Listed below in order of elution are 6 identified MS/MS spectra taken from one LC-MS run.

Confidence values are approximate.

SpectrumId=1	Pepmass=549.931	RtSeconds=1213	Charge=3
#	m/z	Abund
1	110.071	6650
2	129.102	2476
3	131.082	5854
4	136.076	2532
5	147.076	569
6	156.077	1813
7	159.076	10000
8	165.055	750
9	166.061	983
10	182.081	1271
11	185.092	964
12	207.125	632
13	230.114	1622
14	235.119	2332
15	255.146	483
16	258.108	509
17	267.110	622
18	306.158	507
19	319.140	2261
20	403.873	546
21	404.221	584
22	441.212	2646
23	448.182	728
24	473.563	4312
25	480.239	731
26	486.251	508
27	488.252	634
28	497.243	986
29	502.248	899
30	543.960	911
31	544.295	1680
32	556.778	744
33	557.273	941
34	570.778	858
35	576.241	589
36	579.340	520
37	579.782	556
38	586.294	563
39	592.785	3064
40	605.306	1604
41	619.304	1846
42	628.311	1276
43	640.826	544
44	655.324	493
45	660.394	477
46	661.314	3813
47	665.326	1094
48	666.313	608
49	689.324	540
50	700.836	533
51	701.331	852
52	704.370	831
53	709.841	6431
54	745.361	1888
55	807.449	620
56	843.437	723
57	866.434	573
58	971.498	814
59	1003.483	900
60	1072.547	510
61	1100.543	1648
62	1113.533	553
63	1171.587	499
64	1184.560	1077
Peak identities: imm(H) 110.071; a2 131.082; imm(Y) 136.076; b2 159.076; y1 182.081; PH-CO internal 207.125; b3 230.114; PH internal 235.119; QE internal 258.108; EH internal 267.110; APH internal 306.158; y2 319.140; y3 448.182; y11+++ 473.563; b9++ 480.239; y12+++ 497.243; y8++ 557.273; y4 576.241; y9++ 592.785; y10++ 661.314; b12++ 665.326; y5 689.324; y11-H2O++ 700.836; y11-NH3++ 701.331; y11++ 709.841; y12++ 745.361; b10 1072.547; y8 1113.533; y9 1184.560
Plausible peptides:
- SAAPHAMRHIQEHY (99%)
Chemical formula: C71H106N24O20S
Calculated mass: 1646.7736 Da
Matched intensity: 66%

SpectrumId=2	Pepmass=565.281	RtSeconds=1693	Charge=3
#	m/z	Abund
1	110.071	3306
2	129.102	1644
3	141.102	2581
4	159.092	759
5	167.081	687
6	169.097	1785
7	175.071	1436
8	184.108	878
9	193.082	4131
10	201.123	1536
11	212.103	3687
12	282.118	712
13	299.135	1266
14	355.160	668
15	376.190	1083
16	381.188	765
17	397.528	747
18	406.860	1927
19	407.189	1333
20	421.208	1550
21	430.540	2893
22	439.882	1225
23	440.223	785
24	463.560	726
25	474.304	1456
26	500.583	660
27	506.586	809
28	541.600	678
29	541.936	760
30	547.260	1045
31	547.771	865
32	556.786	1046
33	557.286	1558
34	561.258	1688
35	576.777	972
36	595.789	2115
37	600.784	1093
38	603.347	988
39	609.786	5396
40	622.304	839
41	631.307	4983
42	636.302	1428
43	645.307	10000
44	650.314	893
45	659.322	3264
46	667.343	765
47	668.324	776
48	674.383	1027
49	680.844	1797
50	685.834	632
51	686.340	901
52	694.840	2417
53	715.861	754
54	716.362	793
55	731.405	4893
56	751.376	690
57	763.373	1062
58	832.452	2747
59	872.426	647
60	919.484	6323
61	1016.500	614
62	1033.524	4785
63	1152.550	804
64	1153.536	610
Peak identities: imm(H) 110.071; a2 141.102; imm(W) 159.092; b2 169.097; y2-H2O 175.071; y2 193.082; SGH internal 282.118; SGHV internal 381.188; y15+++ 541.600; y15+++ iso1 541.936; b11++ 576.777; b12-H2O++ 636.302; b12++ 645.307; b13-H2O++ 685.834; y7 686.340; b13++ 694.840; b14++ 751.376; y14++ 763.373; y8 872.426; b11 1152.550
Plausible peptides:
- APGTKHETWSGHVISS (90%)
Chemical formula: C74H112N22O24
Calculated mass: 1692.8220 Da
Matched intensity: 32%

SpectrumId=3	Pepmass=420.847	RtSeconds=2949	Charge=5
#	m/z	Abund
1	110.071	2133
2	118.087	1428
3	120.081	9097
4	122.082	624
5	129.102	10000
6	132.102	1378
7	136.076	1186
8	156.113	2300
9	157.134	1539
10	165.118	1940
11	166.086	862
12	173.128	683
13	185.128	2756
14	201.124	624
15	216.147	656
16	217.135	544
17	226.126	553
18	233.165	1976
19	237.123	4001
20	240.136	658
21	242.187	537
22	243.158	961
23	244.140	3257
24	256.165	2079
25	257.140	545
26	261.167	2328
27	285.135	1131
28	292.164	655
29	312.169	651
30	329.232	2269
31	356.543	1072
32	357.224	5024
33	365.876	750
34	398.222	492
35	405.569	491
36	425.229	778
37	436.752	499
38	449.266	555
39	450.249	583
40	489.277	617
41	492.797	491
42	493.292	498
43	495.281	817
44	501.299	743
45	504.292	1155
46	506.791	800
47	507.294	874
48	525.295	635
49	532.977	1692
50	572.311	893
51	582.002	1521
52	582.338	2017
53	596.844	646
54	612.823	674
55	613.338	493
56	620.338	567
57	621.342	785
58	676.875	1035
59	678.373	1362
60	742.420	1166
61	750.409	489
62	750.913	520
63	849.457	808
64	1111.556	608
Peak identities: imm(F) 120.081; y1 132.102; imm(Y) 136.076; a2 216.147; b2 244.140; a3 329.232; b3 357.224; y7++ 425.229; y8++ 489.277; y12+++ 495.281; b4 504.292; KYKS internal 507.294; y13+++ 532.977; y14+++ 582.002; y14+++ iso1 582.338; y10++ 596.844; y11++ 678.373; y12++ 742.420; y7 849.457
Plausible peptides:
- RSIFIKYKSKPFCEKLL (99%)
Chemical formula: C100H162N24O23S
Calculated mass: 2099.1965 Da
Matched intensity: 40%

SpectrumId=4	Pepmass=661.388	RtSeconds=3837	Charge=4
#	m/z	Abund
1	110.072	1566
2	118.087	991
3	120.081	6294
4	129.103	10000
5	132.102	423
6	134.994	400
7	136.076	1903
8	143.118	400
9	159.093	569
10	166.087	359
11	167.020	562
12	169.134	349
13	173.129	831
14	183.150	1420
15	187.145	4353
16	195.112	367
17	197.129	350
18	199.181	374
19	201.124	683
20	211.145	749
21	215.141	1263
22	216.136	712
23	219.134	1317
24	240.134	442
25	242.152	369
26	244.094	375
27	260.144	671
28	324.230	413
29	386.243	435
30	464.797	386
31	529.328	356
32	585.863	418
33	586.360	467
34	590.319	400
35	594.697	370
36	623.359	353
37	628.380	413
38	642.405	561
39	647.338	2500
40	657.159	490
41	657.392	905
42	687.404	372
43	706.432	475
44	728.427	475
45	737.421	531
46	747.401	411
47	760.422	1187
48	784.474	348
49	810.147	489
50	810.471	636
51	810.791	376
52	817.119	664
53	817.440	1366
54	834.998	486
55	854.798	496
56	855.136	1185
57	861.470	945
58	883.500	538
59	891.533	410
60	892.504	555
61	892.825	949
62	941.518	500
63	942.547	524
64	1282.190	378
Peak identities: a2 187.145; b2-H2O 197.129; b2 215.141; y2-H2O 244.094; KKE internal 386.243; b8++ 464.797; b10++ 585.863; b10++ iso1 586.360; y5 590.319; b15+++ 594.697; b16+++ 628.380; b11++ 642.405; y6 647.338; b6 687.404; b12++ 706.432; y7 760.422; y21+++ 810.147; b14++ 834.998; y8 861.470; b15++ 891.533
Plausible peptides:
- TLSKKELKELIQKELTIGSKLQD (99%)
Chemical formula: C117H208N30O38
Calculated mass: 2641.5266 Da
Matched intensity: 27%

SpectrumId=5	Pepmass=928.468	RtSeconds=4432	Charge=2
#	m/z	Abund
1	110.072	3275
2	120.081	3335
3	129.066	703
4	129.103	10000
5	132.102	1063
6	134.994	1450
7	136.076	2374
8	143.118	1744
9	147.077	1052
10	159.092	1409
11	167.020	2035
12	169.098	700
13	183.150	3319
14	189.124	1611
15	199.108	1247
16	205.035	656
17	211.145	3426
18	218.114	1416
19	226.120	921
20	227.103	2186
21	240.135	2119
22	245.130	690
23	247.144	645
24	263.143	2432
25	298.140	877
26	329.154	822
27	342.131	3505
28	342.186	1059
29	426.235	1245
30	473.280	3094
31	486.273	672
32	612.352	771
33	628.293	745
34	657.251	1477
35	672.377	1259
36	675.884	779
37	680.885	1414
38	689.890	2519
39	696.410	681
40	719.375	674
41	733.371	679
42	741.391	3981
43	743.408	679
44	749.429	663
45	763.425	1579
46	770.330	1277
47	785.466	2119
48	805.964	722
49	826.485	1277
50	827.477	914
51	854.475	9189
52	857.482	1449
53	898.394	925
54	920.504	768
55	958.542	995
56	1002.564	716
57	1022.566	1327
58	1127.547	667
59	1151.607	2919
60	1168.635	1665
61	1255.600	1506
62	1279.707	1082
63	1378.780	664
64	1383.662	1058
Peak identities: b2 129.066; y1 132.102; imm(W) 159.092; b3 226.120; y2 263.143; y4 473.280; b8 898.394; y8 958.542; b10 1127.547; b11 1255.600; b12 1383.662
Plausible peptides:
- GAPEDWELKTQQPLML (90%)
Chemical formula: C83H130N20O26S
Calculated mass: 1854.9186 Da
Matched intensity: 13%

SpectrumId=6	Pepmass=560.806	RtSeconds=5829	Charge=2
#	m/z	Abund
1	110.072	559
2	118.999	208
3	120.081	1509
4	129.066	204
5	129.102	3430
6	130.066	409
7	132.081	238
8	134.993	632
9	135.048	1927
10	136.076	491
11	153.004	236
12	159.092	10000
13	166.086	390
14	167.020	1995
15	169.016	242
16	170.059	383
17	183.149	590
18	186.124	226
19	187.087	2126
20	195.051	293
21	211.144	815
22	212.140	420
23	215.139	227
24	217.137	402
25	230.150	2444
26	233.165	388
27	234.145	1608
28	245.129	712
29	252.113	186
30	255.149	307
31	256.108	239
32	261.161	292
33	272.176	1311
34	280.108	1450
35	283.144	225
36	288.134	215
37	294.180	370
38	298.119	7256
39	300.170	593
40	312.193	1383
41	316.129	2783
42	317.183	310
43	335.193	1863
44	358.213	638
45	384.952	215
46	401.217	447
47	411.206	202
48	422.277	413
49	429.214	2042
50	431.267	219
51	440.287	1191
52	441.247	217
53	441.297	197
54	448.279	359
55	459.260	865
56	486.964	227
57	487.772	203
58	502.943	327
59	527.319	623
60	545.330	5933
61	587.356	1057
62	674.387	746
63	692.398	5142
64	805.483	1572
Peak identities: imm(F) 120.081; imm(W) 159.092; PL-CO internal 183.149; PL internal 211.144; TK-H2O internal 212.140; LT internal 215.139; TK internal 230.150; LF-CO internal 233.165; y2 234.145; FP internal 245.129; LF internal 261.161; WL-CO internal 272.176; a2 288.134; PLT-H2O internal 294.180; b2-H2O 298.119; WL internal 300.170; PLT internal 312.193; b2 316.129; y3-H2O 317.183; y3 335.193; LFP internal 358.213; a3 401.217; b3-H2O 411.206; b3 429.214; PLTK internal 440.287; y4 448.279; FPLT internal 459.260; y8-NH3++ 487.772; y5-H2O 527.319; y5 545.330; y6-H2O 674.387; y6 692.398; y7 805.483
Plausible peptides:
- (ac)-SWLFPLTKS (99%)
Chemical formula: C55H81N11O14
Calculated mass: 1119.5964 Da
Matched intensity: 74%

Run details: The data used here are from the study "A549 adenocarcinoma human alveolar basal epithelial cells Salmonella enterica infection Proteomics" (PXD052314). Organisms in this study: Escherichia coli and Homo sapiens. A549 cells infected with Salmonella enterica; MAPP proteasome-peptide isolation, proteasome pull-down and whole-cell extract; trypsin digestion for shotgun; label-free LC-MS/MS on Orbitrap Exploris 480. Conditions of this sample: strain: A549; material: cells. Digestion protocol: none (no protease). Instrument and fragmentation method: Orbitrap Exploris 480, HCD.